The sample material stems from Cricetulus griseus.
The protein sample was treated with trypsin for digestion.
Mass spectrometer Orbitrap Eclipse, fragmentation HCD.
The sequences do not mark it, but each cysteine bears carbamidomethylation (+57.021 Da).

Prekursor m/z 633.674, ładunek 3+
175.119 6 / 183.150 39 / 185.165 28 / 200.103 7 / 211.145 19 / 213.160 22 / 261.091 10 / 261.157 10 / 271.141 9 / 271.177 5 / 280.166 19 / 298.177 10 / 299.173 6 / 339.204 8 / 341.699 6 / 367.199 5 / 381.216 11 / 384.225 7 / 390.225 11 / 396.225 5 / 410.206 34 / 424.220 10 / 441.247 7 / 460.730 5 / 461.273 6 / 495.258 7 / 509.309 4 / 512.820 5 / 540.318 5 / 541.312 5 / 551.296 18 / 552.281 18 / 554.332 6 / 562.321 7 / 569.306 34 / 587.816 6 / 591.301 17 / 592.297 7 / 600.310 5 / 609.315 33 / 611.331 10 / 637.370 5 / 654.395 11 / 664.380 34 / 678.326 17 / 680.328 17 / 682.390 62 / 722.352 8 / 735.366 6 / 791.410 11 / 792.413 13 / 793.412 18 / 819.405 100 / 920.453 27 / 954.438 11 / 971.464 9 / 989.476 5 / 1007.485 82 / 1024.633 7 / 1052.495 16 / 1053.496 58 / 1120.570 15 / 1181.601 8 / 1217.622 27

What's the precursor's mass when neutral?
1898.000 Da, which is the difference m/z − 1.00728 multiplied by 3.

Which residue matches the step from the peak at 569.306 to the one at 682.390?
The gap is 113.084, which matches leucine or isoleucine (L/I), residue mass 113.084.

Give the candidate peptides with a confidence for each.
QAALGAGLPISTPCTTVNK [99%]

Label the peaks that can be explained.
* 261.16 = y(2) +NK
* 461.27 = y(4) +TV
* 562.32 = y(5) +T
* 722.35 = y(6) +C
* 819.41 = y(7) +P
* 410.21 = y(7) 2+
* 920.45 = y(8) +T
* 460.73 = y(8) 2+
* 1007.49 = y(9) +S
* 1120.57 = y(10) +I
* 1217.62 = y(11) +P
* 609.32 = y(11) 2+
* 200.10 = b(2) +QA
* 271.14 = b(3) +A
* 384.23 = b(4) +L
* 441.25 = b(5) +G
* 569.31 = b(7) +AG
* 682.39 = b(8) +L
* 989.48 = y(9)-H2O
* 600.31 = y(11)-H2O 2+
* 367.20 = b(4)-NH3
* 424.22 = b(5)-NH3
* 495.26 = b(6)-NH3
* 551.30 = b(7)-H2O
* 552.28 = b(7)-NH3
* 664.38 = b(8)-H2O
* 541.31 = a(7)
* 654.40 = a(8)
* 183.15 = internal-LP-CO
* 211.15 = internal-LP
* 280.17 = internal-PIS-H2O
* 298.18 = internal-PIS
* 299.17 = internal-LGAG
* 339.20 = internal-AGLP

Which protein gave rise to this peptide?
Acetyl-CoA acetyltransferase, mitochondrial (Acat1, G3I0C8), residues 103 to 121; it is shared, with other genes numbering 1.

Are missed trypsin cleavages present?
It has none.